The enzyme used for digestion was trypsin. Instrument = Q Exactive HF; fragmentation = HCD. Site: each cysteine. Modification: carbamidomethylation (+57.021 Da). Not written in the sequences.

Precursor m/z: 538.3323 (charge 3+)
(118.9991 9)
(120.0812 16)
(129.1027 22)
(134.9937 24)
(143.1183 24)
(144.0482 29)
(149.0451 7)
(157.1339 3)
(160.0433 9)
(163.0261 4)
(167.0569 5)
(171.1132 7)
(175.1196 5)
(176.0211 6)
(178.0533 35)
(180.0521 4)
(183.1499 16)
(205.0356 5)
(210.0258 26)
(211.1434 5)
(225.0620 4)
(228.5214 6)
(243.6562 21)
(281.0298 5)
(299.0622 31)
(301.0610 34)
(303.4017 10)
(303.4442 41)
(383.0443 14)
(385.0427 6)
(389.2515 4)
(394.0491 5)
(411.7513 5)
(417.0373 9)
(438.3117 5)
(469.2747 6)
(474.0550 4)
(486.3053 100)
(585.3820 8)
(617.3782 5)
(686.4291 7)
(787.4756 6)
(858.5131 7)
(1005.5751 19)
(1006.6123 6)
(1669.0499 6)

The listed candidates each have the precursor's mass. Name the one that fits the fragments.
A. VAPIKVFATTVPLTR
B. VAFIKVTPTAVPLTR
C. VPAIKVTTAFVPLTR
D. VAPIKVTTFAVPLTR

Best fit: A
How many b and y ions does each candidate match? 9 for A, 6 for B, 6 for C and 7 for D.

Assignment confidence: 99%
Peak labels: [(120.0812, "imm(F)"), (143.1183, "a2"), (171.1132, "b2"), (175.1196, "y1"), (243.6562, "y4^2"), (389.2515, "y3"), (438.3117, "internal PIKV"), (469.2747, "y4-17"), (486.3053, "y4"), (585.3820, "internal PIKVF"), (686.4291, "y6"), (787.4756, "y7"), (858.5131, "y8"), (1005.5751, "y9")]